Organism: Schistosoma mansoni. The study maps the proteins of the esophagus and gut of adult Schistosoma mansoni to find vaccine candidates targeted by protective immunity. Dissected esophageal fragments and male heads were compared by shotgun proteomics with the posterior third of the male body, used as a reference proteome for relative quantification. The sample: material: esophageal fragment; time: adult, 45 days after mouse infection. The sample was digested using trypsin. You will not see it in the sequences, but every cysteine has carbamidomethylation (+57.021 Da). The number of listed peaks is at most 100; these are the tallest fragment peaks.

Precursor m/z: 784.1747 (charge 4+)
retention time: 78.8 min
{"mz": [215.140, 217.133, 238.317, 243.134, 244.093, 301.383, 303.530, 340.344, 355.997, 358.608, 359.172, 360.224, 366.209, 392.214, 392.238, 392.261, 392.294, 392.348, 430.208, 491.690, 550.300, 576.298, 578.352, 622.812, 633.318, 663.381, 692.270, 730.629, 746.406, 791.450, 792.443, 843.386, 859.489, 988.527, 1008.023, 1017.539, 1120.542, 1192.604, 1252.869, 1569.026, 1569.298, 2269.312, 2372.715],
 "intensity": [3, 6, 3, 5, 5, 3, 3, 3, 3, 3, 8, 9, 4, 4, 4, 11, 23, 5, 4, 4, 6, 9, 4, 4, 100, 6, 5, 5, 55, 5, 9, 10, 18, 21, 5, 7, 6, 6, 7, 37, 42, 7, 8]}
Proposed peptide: VLDEDRDGKIELNHVLSVIELLGSENVK
Confidence in the match: 90%
Calculated monoisotopic mass: 3132.6667 Da | Precursor error: +1.0 ppm | Bonds covered: 7 of 27 | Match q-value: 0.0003 | Measured neutral mass: 3132.670 Da
Fragment assignments: 215.14 (internal-IE-28) | 243.13 (internal-IE) | 244.09 (internal-EN) | 360.22 (y3) | 576.30 (y5) | 633.32 (y6) | 746.41 (y7) | 843.39 (b7) | 859.49 (y8) | 988.53 (y9) | 1008.02 (b18-18^2)